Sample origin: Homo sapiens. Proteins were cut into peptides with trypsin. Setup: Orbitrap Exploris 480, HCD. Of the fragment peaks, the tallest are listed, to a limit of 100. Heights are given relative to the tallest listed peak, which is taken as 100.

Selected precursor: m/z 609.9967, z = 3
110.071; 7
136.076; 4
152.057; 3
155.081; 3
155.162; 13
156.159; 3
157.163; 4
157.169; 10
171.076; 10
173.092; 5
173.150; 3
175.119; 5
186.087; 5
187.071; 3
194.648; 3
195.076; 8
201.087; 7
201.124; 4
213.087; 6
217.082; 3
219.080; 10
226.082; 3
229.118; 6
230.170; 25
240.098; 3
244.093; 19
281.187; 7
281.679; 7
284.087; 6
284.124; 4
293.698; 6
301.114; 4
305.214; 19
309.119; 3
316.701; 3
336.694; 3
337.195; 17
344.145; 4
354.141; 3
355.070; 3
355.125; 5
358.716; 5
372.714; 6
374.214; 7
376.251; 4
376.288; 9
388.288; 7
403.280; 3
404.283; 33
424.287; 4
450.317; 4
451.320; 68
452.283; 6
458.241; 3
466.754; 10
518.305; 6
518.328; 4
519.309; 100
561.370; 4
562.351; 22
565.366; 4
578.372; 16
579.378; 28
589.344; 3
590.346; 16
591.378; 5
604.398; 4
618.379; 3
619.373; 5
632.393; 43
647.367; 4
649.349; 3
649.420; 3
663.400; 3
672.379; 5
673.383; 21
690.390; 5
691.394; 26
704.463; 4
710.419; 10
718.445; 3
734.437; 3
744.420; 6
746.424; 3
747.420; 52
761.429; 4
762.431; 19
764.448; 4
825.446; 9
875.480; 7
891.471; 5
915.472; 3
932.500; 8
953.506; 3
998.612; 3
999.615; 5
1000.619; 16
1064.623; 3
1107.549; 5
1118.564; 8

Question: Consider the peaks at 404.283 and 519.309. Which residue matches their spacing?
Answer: Measured gap 115.026 versus residue mass 115.027: a match to aspartate (D).

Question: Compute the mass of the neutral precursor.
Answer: Subtract 1.00728 from the m/z and multiply the result by 3: 1826.968 Da.

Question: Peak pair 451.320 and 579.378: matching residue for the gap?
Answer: Gap: 128.058 | Match: glutamine (Q) | Residue mass: 128.059

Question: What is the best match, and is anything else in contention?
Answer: (+304.21)-VDIDQGADMQK(+304.21), 99%

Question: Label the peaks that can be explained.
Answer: int. QG at 186.087 | int. AD at 187.071 | int. DI-CO at 201.124 | int. DI at 229.118 | int. DQ at 244.093 | y2-NH3^2 at 281.679 | int. DQG at 301.114 | intact tag at 305.214 | int. DID at 344.145 | a1 at 376.288 | b1 at 404.283 | y1 at 451.320 | b2 at 519.309 | y2-H2O at 561.370 | y2-NH3 at 562.351 | y2 at 579.378 | a3 at 604.398 | b3 at 632.393 | y3 at 710.419 | b4 at 747.420 | y4 at 825.446 | b5 at 875.480 | b6-NH3 at 915.472 | b6 at 932.500 | y6 at 953.506 | b8 at 1118.564

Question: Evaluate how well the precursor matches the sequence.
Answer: Expected m/z 609.9971; deviation -0.6 ppm.

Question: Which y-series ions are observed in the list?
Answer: y1, y2, y3, y4 and y6.

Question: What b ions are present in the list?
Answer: b1, b2, b3, b4, b5, b6 and b8.